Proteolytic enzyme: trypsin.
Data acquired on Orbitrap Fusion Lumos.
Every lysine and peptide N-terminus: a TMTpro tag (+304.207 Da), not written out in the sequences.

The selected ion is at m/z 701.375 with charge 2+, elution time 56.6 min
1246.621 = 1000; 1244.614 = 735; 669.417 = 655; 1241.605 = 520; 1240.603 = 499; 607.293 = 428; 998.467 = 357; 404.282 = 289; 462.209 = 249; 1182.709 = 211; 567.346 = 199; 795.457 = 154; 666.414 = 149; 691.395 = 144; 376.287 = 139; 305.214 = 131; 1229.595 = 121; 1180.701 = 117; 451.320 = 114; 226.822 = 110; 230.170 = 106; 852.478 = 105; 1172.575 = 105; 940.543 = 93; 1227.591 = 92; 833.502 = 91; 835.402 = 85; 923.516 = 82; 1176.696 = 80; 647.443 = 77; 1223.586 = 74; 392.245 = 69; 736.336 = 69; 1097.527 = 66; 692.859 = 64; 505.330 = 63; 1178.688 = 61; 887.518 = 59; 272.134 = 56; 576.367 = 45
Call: VYVEGAW[Trp->Kynurenin]NR, 0.90
Modified residues: oxidation to kynurenine on W7; Share of listed intensity explained: 32%; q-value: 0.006; Precursor neutral mass: 1400.735 Da; Stretches of unproven order: W7-R9
Identified fragments: 607.293 -> y5 | 998.467 -> y8 | 404.282 -> b1 | 462.209 -> y3-NH3 | 567.346 -> b2 | 795.457 -> b4 | 666.414 -> b3 | 376.287 -> a1 | 305.214 -> tag ion | 852.478 -> b5 | 835.402 -> y7 | 923.516 -> b6 | 736.336 -> y6 | 692.859 -> precursor-NH3(2+) | 272.134 -> y2-NH3